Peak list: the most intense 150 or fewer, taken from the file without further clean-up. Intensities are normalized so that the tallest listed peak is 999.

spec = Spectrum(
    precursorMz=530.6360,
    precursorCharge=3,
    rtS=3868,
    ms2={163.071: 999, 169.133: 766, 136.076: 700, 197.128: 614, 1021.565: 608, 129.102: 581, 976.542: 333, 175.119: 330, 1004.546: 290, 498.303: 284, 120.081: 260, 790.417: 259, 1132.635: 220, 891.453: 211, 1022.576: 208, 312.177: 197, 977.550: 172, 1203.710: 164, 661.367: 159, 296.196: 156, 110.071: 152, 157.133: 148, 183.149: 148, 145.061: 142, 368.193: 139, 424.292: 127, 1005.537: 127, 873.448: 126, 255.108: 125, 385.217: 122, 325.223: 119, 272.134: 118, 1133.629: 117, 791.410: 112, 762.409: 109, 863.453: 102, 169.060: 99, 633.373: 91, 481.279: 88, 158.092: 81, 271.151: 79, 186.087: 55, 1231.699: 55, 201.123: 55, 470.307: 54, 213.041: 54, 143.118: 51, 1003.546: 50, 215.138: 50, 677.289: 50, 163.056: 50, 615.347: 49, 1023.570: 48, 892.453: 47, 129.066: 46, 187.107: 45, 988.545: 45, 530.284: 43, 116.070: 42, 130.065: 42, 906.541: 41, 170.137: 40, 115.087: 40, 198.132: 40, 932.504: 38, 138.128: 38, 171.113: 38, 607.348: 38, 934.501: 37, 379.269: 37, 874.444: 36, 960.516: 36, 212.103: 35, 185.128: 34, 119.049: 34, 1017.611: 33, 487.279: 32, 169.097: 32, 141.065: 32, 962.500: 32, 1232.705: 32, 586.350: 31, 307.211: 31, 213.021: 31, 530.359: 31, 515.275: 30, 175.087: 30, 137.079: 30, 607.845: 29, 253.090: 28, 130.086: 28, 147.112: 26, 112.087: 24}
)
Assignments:
m/z 112.087: imm(R-NH3)
m/z 136.076: imm(Y)
m/z 137.079: imm(Y)+i
m/z 145.061: y_2-H2O
m/z 163.071: y_2
m/z 255.108: b_2-NH3
m/z 272.134: b_2
m/z 296.196: int. PVV
m/z 325.223: int. KPV
m/z 368.193: b_3-NH3
m/z 385.217: b_3
m/z 424.292: int. KPVV
m/z 470.307: a_4
m/z 481.279: b_4-NH3
m/z 498.303: b_4
m/z 586.350: y_6
m/z 615.347: b_10²⁺
m/z 633.373: a_5
m/z 661.367: b_5
m/z 762.409: a_6
m/z 790.417: b_6
m/z 873.448: b_7-H2O
m/z 874.444: b_7-H2O+i
m/z 891.453: b_7
m/z 892.453: b_7+i
m/z 976.542: a_8
m/z 977.550: a_8+i
m/z 1004.546: b_8
m/z 1132.635: b_9
m/z 1133.629: b_9+i
Best hit: DRLLYETLKPVVSG (0.99)
Modified residues: none
Chemical formula: C72H120N18O22
Monoisotopic mass: 1588.8825 Da
Cleavages seen: 10 of 13
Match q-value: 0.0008
Precursor neutral mass: 1588.886 Da
Order not shown by the fragments: D1-R2, S13-G14

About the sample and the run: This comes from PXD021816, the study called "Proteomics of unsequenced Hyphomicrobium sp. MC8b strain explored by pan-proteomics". In terms of species, the sample is from Hyphomicrobium sp. MC8b. Sample details: strain: MC8b; material: cells; medium: mineral minimal medium; time: exponential phase; genome: PRJEB40967. Proteolytic enzyme: trypsin. The peptides were measured on Q Exactive HF.